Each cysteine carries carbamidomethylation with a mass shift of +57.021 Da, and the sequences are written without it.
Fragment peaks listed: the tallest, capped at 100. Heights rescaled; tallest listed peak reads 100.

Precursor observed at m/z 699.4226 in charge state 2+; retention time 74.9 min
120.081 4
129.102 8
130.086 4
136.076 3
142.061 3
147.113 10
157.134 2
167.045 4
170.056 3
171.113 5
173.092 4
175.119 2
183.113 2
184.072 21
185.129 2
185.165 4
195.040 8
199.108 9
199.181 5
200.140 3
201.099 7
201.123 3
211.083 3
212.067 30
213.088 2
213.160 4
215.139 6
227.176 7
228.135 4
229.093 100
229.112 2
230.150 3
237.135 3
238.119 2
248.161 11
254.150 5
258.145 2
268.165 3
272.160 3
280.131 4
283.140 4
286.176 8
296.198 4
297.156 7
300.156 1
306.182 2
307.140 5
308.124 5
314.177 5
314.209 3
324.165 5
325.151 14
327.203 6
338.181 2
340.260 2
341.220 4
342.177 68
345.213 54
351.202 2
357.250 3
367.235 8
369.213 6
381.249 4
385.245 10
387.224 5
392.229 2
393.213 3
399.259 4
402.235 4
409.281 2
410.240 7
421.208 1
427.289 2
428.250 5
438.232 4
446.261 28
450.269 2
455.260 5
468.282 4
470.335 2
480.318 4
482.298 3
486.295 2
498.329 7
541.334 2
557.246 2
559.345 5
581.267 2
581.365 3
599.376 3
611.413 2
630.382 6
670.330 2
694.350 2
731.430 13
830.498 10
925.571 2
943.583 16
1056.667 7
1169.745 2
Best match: NNLILVTAITPTK, very strong
Modifications: none
Formula: C63H112N16O19
Theoretical neutral mass: 1396.8290 Da
Precursor error: +1.2 ppm
Explained intensity: 75%
Taxon: Treponema denticola
Precursor neutral mass: 1396.831 Da
Peak assignments:
229.09	b(2)
342.18	b(3)
345.21	y(3)
212.07	b(2)-NH3
446.26	y(4)
943.58	y(9)
325.15	b(3)-NH3
731.43	y(7)
248.16	y(2)
830.50	y(8)
147.11	y(1)
385.25	int(LVTA)
199.11	int(TP)
129.10	y(1)-H2O
286.18	int(TAI)
201.10	a(2)
227.18	int(LI)
1056.67	y(10)
630.38	y(6)
327.20	y(3)-H2O
215.14	int(IT)
455.26	b(4)
387.22	int(TAIT)
199.18	int(LI-CO)
324.17	b(3)-H2O
254.15	int(VTA-H2O)
428.25	y(4)-H2O
171.11	int(TP-CO)
559.35	y(5)
296.20	int(LVT-H2O)
185.17	int(LV-CO)
130.09	y(1)-NH3
213.16	int(LV)
438.23	b(4)-NH3
228.14	int(NL)
173.09	int(TA)
341.22	int(NLI)
230.15	y(2)-H2O
200.14	int(NL-CO)
314.21	int(LVT)
201.12	int(VT)
268.17	int(TAI-H2O)
272.16	int(VTA)
211.08	b(2)-H2O
183.11	int(VT-H2O)
925.57	y(9)-H2O
541.33	y(5)-H2O
185.13	int(AI)
427.29	int(ILVT)
340.26	int(LIL)
157.13	int(AI-CO)
1169.75	y(11)
300.16	int(TPT)

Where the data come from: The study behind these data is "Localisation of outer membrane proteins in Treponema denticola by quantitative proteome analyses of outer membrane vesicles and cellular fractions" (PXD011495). Sample species: Treponema denticola ATCC 35405. Recorded for this sample: strain: ATCC 35405. The peptides come from proteins digested with trypsin. Spectra were acquired by HCD fragmentation; the instrument was Q Exactive.